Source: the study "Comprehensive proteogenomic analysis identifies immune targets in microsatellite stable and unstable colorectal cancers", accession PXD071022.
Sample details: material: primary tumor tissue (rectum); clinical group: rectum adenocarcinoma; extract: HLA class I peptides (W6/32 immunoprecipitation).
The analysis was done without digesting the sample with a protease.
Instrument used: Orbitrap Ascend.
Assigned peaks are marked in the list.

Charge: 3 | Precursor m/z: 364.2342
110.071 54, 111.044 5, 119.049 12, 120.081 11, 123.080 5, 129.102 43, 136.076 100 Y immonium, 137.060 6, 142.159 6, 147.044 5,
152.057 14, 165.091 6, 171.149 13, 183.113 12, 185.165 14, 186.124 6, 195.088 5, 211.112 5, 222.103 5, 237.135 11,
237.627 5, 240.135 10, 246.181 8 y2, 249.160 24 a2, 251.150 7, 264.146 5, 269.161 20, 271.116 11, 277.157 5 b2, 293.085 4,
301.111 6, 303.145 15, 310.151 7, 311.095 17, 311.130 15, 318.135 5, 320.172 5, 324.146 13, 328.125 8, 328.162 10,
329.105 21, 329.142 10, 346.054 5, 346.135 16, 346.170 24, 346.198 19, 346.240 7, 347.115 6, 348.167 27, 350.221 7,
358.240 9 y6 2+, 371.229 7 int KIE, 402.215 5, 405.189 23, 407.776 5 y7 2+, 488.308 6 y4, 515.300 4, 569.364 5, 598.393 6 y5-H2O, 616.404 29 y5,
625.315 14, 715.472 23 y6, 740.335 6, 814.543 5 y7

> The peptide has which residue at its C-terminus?
Valine, V.

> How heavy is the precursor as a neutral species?
Taking the proton mass 1.00728 off the m/z and then multiplying by 3 gives 1089.681 Da.

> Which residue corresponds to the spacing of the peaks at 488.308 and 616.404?
gap=128.096; residue=lysine (K); residue mass=128.095

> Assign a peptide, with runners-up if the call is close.
1. YLVVKIEKV [0.99]

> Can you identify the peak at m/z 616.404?
The annotation at m/z 616.404 is y5, which stands for the last 5 residues (KIEKV), charge 1+.

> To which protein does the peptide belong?
Dedicator of cytokinesis protein 8 (DOCK8, Q8NF50), residues 344 to 352.